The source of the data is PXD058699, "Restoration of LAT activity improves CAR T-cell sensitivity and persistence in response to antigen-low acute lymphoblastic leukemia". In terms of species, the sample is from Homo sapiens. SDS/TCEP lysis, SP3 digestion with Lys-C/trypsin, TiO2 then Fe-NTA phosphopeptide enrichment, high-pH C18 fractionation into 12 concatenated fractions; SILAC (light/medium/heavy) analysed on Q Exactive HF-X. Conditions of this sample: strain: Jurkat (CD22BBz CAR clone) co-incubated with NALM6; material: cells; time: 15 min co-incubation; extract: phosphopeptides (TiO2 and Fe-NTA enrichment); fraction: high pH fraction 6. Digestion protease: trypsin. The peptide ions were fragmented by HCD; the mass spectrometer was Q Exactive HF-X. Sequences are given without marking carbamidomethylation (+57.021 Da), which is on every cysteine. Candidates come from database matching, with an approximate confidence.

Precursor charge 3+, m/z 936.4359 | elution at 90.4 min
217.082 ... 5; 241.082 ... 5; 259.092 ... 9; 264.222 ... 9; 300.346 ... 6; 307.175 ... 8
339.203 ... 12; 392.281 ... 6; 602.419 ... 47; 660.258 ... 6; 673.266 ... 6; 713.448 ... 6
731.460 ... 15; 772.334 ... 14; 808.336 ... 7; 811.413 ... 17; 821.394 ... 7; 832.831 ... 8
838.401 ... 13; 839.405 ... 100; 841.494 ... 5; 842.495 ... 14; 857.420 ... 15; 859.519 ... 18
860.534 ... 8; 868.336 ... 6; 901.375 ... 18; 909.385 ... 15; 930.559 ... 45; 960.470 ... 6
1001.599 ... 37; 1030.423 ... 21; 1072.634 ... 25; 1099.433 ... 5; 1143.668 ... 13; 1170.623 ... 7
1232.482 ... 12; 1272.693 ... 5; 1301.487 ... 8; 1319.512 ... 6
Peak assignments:
mz,ion
264.222,y2
392.281,y3
602.419,y5
731.460,y6
859.519,y7
930.559,y8
1001.599,y9
1072.634,y10
1143.668,y11
673.266,b5
772.334,b6
901.375,b7
1030.423,b8
1232.482,b10
1319.512,b11
660.258,b11^2
868.336,b15^2
713.448,y6-H2O
842.495,y7-NH3
1099.433,b9-H2O
1301.487,b11-H2O
217.082,internal ES
241.082,internal EE-H2O
259.092,internal EE
339.203,internal PLQ
Top candidate: DIR[Label:13C(6)]S[Phospho]DVEESDSSEEAAAAQEPLQLK[Label:2H(4)] (99%)
Elemental formula: C105[13C]6H178[2H]4N31O51P
Monoisotopic mass: 2806.2791 Da
Cleavages seen: 15 of 24
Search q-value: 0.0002
Protein's organism: Homo sapiens
Order not fixed by the main ion series: D1-D5, S9-D10, S12-E14, P21-L22, L24-K25